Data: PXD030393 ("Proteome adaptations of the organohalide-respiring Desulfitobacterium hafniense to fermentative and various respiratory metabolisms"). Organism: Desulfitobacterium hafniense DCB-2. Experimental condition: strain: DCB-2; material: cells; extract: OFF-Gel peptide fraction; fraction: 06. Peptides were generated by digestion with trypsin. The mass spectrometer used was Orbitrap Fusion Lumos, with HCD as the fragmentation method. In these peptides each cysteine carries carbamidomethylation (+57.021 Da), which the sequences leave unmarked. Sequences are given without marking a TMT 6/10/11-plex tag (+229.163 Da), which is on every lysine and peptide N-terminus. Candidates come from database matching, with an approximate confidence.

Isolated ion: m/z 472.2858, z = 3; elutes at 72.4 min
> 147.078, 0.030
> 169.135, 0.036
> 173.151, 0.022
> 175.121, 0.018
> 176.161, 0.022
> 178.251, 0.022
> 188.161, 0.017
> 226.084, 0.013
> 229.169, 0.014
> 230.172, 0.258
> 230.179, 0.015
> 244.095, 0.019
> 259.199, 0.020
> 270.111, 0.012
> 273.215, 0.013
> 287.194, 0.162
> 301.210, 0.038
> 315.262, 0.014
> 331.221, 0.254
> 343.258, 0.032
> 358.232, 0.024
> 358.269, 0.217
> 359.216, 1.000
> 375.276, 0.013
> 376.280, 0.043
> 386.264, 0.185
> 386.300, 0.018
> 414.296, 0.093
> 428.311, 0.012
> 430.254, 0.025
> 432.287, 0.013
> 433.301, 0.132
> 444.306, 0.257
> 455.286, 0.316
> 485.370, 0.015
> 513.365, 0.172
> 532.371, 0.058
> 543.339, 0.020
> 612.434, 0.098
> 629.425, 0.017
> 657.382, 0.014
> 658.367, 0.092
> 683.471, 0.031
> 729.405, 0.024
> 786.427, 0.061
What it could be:
#1 Q[Deamidated]ALDAGPVGK (98%)
Elemental formula: C57[13C]8H109N13[15N]2O19; Theoretical neutral mass: 1413.8233 Da; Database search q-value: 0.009; Protein: Major membrane immunogen, membrane-anchored lipoprotein (Dhaf_1503, B8FP30); Residues whose order the peaks leave open: none
Fragment matches:
m/z 359.216: b1
m/z 230.172: tag ion
m/z 331.221: a1
m/z 358.269: y1-H2O
m/z 433.301: y2
m/z 658.367: b4
m/z 786.427: b6
m/z 532.371: y3
m/z 376.280: y1
m/z 430.254: b2
m/z 729.405: b5
m/z 543.339: b3
m/z 244.095: int(DAG)
m/z 629.425: y4